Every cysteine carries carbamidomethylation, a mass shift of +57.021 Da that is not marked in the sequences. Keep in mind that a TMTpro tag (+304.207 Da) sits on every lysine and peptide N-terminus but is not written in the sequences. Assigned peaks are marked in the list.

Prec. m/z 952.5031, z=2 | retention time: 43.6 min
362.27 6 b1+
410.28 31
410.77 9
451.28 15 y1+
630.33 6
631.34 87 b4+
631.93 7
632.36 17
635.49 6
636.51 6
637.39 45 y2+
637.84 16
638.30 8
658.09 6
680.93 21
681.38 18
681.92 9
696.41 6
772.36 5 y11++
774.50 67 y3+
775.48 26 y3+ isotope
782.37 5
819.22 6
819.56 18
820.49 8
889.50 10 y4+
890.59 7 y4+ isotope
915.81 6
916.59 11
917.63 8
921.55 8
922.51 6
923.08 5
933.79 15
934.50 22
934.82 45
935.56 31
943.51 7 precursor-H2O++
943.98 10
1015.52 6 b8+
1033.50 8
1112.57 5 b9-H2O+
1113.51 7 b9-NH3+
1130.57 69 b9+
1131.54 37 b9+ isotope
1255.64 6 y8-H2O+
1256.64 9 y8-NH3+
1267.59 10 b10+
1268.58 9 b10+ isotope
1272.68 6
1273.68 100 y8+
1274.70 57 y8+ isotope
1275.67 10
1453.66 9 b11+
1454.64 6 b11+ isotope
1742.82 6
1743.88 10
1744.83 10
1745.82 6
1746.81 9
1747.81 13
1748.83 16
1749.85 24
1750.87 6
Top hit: GPGDGGNRDHWK (99%)
Mods: only the fixed ones; Formula: C70[13C]14H128N22[15N]4O24; Precursor error: -1.5 ppm; Backbone bonds with an ion: 6 of 11; From protein: Eukaryotic translation initiation factor 4B (EIF4B, P23588); Location: 546-557; Organism: Homo sapiens; Observed mass: 1902.992 Da

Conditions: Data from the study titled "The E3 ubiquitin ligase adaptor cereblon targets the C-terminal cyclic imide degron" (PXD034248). The biological material was derived from Homo sapiens. The peptides result from digestion with trypsin. How were the ions fragmented? By CID. Low-resolution MS/MS; allow 0.5 m/z on fragment masses.